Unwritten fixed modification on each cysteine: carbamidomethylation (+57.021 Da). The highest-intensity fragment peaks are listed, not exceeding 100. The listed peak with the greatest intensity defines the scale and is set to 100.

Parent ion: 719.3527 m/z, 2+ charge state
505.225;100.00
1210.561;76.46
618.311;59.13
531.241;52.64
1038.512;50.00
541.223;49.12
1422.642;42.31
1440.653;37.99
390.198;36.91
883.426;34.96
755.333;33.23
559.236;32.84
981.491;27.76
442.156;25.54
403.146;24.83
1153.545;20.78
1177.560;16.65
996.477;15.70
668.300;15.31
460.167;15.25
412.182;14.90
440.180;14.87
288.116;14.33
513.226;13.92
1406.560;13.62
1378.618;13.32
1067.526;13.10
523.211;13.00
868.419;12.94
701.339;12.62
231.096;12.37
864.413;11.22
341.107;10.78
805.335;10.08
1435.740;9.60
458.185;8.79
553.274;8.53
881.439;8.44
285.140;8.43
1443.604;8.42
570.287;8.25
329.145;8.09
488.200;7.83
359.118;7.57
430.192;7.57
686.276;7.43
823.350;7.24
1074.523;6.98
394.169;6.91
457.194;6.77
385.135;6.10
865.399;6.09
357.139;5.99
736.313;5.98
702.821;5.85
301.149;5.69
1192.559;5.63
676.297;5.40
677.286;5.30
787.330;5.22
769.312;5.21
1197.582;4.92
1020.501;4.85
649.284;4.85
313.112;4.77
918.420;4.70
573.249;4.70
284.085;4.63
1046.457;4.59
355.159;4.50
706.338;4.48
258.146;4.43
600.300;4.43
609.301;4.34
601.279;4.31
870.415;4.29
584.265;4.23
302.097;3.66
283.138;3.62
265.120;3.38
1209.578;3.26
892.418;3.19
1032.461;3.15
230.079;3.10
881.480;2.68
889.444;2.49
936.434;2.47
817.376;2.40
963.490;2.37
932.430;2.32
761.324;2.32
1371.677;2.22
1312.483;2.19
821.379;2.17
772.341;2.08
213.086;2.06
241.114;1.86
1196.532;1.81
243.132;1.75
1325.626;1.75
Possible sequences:
1) IEQAQLSDAGSYR | probable
Mods: none; Molecular formula: C60H96N18O23; Protein: Hemicentin-2 (HMCN2, Q8NDA2); Taxon: Homo sapiens; Stretches of unproven order: I1-E2, A9-R13
Fragment annotation:
mz,ion
243.132,b2
553.274,y5
570.287,b5
668.300,y6
755.333,y7
868.419,y8
996.477,y9
1067.526,y10
1177.560,y11-H2O

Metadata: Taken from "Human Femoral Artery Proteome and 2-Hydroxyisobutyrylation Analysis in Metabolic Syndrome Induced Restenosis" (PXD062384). The sample originates from Homo sapiens. The peptides result from digestion with trypsin. Recorded on timsTOF Pro. Fragments with a clear isotope pattern were recalculated as singly charged ions.